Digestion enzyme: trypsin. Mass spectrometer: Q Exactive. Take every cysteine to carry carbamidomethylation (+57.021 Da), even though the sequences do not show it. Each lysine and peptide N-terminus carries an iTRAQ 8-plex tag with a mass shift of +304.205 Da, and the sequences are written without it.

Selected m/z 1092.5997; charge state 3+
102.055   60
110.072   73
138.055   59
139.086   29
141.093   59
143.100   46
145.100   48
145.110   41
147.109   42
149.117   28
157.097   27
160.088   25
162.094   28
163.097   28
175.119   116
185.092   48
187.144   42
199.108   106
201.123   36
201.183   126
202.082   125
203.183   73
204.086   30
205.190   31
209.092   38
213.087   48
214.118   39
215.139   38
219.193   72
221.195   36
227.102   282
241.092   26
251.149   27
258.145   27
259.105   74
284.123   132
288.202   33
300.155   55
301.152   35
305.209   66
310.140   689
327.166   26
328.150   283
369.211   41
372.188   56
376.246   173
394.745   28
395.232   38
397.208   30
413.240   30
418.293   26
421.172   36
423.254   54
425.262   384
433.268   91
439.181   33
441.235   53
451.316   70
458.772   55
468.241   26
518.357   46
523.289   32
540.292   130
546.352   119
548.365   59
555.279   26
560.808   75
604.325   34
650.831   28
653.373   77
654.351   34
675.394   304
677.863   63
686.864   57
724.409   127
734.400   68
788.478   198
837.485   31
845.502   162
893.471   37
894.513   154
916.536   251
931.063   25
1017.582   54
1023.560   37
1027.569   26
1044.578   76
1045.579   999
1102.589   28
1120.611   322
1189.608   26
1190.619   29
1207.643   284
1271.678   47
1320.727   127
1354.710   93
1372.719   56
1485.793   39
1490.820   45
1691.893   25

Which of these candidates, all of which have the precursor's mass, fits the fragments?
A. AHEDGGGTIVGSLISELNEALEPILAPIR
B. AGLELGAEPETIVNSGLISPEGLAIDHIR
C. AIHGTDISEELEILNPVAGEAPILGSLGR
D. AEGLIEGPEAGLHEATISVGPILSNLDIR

B, namely AGLELGAEPETIVNSGLISPEGLAIDHIR.

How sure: firm, 99%
Peak annotations: 175.119 [y1], 288.202 [y2], 425.262 [y3], 540.292 [y4], 653.373 [y5], 724.409 [y6], 837.485 [y7], 894.513 [y8], 1023.560 [y9], 1120.611 [y10], 560.808 [y10 2+], 1207.643 [y11], 604.325 [y11 2+], 1320.727 [y12], 1490.820 [y14], 1691.893 [y16], 376.246 [b1], 433.268 [b2], 546.352 [b3], 675.394 [b4], 788.478 [b5], 845.502 [b6], 916.536 [b7], 1045.579 [b8], 1271.678 [b10], 1372.719 [b11], 1485.793 [b12], 1102.589 [y10-H2O], 1190.619 [y11-NH3], 1027.569 [b8-H2O], 1354.710 [b11-H2O], 518.357 [a3], 1017.582 [a8], 157.097 [SP-CO internal], 185.092 [SP internal], 187.144 [TI-CO internal], 199.108 [EP-CO internal], 201.123 [IS internal], 202.082 [NS internal], 209.092 [EP-H2O internal], 214.118 [VN internal], 215.139 [TI internal], 227.102 [EP internal], 241.092 [NSG-H2O internal], 251.149 [HI internal], 258.145 [SGL internal], 259.105 [NSG internal], 284.123 [PEG internal], 300.155 [GLE internal], 301.152 [VNS internal], 310.140 [PET-H2O internal], 328.150 [PET internal], 372.188 [NSGL internal], 397.208 [PEGL internal], 413.240 [GLEL internal], 441.235 [PETI internal], 468.241 [PEGLA internal], 102.055 [Imm-E], 110.072 [Imm-H], 305.209 [tag ion]